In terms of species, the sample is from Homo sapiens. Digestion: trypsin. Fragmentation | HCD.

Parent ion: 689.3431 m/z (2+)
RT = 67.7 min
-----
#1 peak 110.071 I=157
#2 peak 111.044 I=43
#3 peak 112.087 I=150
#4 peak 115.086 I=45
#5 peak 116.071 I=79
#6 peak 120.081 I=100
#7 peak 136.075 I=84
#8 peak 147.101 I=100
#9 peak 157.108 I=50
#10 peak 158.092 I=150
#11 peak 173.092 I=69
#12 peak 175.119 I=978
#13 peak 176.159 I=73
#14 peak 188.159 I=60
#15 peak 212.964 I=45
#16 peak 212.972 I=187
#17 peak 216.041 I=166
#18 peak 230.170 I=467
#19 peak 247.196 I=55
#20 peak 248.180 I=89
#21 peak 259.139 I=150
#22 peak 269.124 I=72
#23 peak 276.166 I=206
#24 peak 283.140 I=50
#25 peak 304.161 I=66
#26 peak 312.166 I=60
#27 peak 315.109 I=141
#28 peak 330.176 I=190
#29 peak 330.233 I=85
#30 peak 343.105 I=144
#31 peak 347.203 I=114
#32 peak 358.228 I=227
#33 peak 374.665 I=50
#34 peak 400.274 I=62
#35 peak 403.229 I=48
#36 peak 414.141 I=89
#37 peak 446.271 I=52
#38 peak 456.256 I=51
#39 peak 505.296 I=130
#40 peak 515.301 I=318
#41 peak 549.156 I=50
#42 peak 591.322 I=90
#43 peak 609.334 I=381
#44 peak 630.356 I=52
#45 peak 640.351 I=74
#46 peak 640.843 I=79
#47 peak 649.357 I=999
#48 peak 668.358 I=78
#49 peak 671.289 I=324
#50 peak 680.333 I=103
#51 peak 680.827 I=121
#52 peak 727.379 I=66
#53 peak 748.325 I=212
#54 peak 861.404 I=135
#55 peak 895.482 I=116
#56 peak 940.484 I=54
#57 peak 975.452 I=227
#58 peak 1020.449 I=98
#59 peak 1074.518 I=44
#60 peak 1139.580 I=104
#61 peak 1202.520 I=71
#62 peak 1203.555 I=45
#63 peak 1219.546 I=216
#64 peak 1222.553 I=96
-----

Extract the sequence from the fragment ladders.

Given a precursor m/z of 689.3431 and a charge of 2+, the neutral mass equals 1376.672 Da.

We read the y series from the C-terminus, starting from water plus a proton (19.018):
y1 175.119: +156.101 = R
y2 304.161: +129.042 = E
y3 403.229: +99.068 = V
y5 630.356: +227.127 = tentatively A + R, or L/I + N, or Q + V, order unknown
y ion 1020.449: +390.093 = an unread stretch
From the final y ion to the whole peptide (MH+): 357.23 = Q with the terminal +229.16

b ladder from the N-terminus, baseline proton = 1.007:
b1 358.228: +357.221 = Q with the terminal +229.16
b2 505.296: +147.068 = F
b3 748.325: +243.029 = Y(+79.97)
b4 861.404: +113.079 = L/I
b5 975.452: +114.048 = N
b6 1074.518: +99.066 = V
b7 1203.555: +129.037 = E
From: last b ion; to: whole peptide (MH+ - H2O); difference: 156.11 = R

It matches [+229.1629]-QFY[+79.9663]INVER, which is 1376.669 Da by calculation. The mass differences alone cannot distinguish L from I.

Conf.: 0.99
Peak annotations: 175.119 [y1]; 230.170 [whole tag]; 358.228 [b1]; 975.452 [b5]; 748.325 [b3]; 216.041 [imm. Y(ph)]; 259.139 [y4²⁺]; 158.092 [y1-NH3]; 112.087 [imm. R-NH3]; 861.404 [b4]; 505.296 [b2]; 680.827 [precursor-NH3²⁺]; 680.333 [precursor-H2O²⁺]; 120.081 [imm. F]; 1020.449 [y7]; 330.233 [a1]; 136.075 [imm. Y]; 640.351 [precursor-H3PO4²⁺]; 304.161 [y2]; 630.356 [y5]; 157.108 [y1-H2O]; 403.229 [y3]; 1203.555 [b7]; 1074.518 [b6]